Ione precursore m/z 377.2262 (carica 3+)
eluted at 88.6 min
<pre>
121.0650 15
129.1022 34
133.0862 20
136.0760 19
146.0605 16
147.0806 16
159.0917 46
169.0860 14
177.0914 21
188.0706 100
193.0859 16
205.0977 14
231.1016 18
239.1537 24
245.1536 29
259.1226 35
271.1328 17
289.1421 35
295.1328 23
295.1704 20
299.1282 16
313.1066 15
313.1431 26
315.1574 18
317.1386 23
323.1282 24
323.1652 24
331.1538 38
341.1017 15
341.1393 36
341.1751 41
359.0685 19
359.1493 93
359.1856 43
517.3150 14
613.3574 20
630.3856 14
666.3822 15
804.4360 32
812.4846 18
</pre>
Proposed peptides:
1. KEELLKAIW (prob. 99%)
Mods: none | Elemental formula: C54H88N12O14 | Error: +2.2 ppm | Matched intensity: 12% | Cleavages seen: 3 of 8 | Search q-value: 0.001 | Protein match: Switch-associated protein 70 (SWAP70, Q9UH65) | Taxon: Homo sapiens | Order taken from the database: K1-L5, K6-A7
Peak labels:
<pre>
121.0650 15 [b_2-NH3²⁺]
129.1022 34 [n/a]
133.0862 20 [n/a]
136.0760 19 [n/a]
146.0605 16 [n/a]
147.0806 16 [n/a]
159.0917 46 [imm. W]
169.0860 14 [n/a]
177.0914 21 [n/a]
188.0706 100 [n/a]
193.0859 16 [n/a]
205.0977 14 [y_1]
231.1016 18 [n/a]
239.1537 24 [n/a]
245.1536 29 [n/a]
259.1226 35 [n/a]
271.1328 17 [n/a]
289.1421 35 [n/a]
295.1328 23 [n/a]
295.1704 20 [n/a]
299.1282 16 [n/a]
313.1066 15 [n/a]
313.1431 26 [n/a]
315.1574 18 [n/a]
317.1386 23 [n/a]
323.1282 24 [n/a]
323.1652 24 [n/a]
331.1538 38 [n/a]
341.1017 15 [n/a]
341.1393 36 [n/a]
341.1751 41 [n/a]
359.0685 19 [n/a]
359.1493 93 [n/a]
359.1856 43 [n/a]
517.3150 14 [y_4]
613.3574 20 [b_5]
630.3856 14 [n/a]
666.3822 15 [n/a]
804.4360 32 [n/a]
812.4846 18 [b_7]
</pre>

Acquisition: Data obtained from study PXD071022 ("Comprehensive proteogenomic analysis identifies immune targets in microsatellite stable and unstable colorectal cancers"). The sample analysed here came from Homo sapiens. Proteolytic digestion was not part of the sample preparation. Instrument for these spectra: Orbitrap Ascend.